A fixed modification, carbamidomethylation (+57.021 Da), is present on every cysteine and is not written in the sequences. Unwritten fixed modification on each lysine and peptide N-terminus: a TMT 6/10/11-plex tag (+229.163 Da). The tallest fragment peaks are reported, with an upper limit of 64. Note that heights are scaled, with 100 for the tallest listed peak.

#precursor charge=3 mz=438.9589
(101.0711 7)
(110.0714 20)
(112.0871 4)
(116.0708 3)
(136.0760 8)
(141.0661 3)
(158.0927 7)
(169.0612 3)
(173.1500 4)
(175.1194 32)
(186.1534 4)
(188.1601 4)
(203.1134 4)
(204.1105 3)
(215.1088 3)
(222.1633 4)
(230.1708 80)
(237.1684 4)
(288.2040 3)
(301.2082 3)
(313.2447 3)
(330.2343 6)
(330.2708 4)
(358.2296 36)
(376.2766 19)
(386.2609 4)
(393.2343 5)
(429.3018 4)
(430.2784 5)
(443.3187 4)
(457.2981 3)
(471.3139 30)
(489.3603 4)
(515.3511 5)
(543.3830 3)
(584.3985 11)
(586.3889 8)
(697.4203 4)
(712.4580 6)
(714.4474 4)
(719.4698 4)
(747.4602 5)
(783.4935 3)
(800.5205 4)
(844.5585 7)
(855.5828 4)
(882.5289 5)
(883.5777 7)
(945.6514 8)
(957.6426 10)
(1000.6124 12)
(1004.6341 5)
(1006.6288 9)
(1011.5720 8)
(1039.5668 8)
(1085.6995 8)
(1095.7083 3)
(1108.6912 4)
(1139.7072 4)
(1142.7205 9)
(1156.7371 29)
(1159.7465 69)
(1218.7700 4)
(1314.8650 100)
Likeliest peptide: QILQAKR (confidence 0.70); else QLLQRAK (confidence 0.30)
Fragment matches, taking the likeliest candidate:
101.07  imm. Q
112.09  imm. R-NH3
158.09  y1-NH3
175.12  y1
230.17  intact tag
330.23  a1
358.23  b1
443.32  a2
471.31  b2
515.35  y2-NH3
584.40  b3
586.39  y3-NH3
712.46  b4
714.45  y4-NH3
783.49  b5
844.56  y5
957.64  y6
1314.87  parent

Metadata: The sample was obtained from Homo sapiens. The sample: strain: iPSC line with NKX2-1 GFP and SFTPC tdTomato reporters; material: iPSC-derived alveolar epithelial type 2 cells; genotype: doxycycline-inducible KRAS G12D in AAVS1; extract: whole proteome; tmt mix: doxycycline vs vehicle. The digestion used trypsin. The peptides were measured on Q Exactive HF-X. The software merged each recognised isotope cluster into one peak at charge 1.